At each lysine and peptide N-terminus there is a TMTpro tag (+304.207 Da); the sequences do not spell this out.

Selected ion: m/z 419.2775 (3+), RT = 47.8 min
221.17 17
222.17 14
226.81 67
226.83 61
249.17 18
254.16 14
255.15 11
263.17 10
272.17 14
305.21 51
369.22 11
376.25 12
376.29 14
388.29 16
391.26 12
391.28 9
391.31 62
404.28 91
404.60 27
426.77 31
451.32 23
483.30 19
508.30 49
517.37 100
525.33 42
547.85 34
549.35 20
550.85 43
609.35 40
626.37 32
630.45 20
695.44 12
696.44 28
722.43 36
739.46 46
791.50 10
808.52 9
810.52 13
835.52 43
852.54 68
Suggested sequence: VIITPRPR - confident, 99%
PTMs: only the fixed ones
Monoisotopic mass: 1254.8097 Da
Mass error: +0.8 ppm
Share of listed intensity explained: 57%
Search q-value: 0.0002
Precursor neutral mass: 1254.811 Da
Stretches of unproven order: P5-R6, P7-R8
Peak assignments:
| m/z | ion |
|---|---|
| 254.16 | y2-H2O |
| 255.15 | y2-NH3 |
| 263.17 | y4 2+ |
| 272.17 | y2 |
| 305.21 | tag ion |
| 376.29 | a1 |
| 404.28 | b1 |
| 426.77 | y7 2+ |
| 508.30 | y4-NH3 |
| 517.37 | b2 |
| 525.33 | y4 |
| 609.35 | y5-NH3 |
| 626.37 | y5 |
| 630.45 | b3 |
| 722.43 | y6-NH3 |
| 739.46 | y6 |
| 835.52 | y7-NH3 |
| 852.54 | y7 |

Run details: Origin (species): Bdellovibrio bacteriovorus HD100. The sample: strain: HD100 and K-12 MG1655; material: cell pellet; genotype: wild type; medium: Ca/HEPES buffer. The protease here was trypsin. Mass spectrometer used: Orbitrap Fusion Lumos.